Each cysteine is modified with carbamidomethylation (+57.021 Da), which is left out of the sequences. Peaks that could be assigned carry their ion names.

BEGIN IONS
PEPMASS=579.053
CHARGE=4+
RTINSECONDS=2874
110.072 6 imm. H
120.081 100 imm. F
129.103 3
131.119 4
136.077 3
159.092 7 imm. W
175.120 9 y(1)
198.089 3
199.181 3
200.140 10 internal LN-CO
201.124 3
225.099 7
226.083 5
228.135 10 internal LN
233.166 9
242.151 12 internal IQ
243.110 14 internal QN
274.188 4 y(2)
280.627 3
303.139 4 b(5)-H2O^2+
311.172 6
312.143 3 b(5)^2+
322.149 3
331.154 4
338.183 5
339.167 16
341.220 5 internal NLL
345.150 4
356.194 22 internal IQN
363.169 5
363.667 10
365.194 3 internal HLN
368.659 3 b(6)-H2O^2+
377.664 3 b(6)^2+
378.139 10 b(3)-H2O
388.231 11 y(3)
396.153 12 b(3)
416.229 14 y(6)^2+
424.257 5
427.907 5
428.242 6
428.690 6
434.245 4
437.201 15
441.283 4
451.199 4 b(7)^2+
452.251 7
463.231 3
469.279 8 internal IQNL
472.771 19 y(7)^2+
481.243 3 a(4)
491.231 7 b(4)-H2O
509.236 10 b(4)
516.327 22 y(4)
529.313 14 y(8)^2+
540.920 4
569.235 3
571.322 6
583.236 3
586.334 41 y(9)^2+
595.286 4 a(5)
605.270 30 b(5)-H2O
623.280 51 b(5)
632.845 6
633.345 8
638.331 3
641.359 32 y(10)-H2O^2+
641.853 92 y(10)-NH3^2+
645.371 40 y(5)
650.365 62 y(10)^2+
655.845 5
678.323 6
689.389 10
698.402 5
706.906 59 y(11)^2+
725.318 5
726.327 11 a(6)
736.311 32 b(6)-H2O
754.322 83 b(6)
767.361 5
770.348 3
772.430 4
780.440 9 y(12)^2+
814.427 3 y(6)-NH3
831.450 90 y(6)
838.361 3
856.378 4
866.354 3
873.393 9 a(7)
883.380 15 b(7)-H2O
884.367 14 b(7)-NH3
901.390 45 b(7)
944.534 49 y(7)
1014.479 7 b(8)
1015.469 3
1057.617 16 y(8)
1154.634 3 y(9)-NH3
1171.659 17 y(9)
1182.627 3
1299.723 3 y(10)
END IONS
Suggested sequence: EEHLNMFIQNLLWEKNVR [very strong]
PTMs: none; Elemental formula: C104H161N29O29S; Monoisotopic mass: 2312.1736 Da; Matched intensity: 83%; Cleavages seen: 15 of 17; Order taken from the database: E1-H3

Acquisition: The sample derives from Homo sapiens. Protein cleavage by trypsin. MS2 fragmentation method: HCD.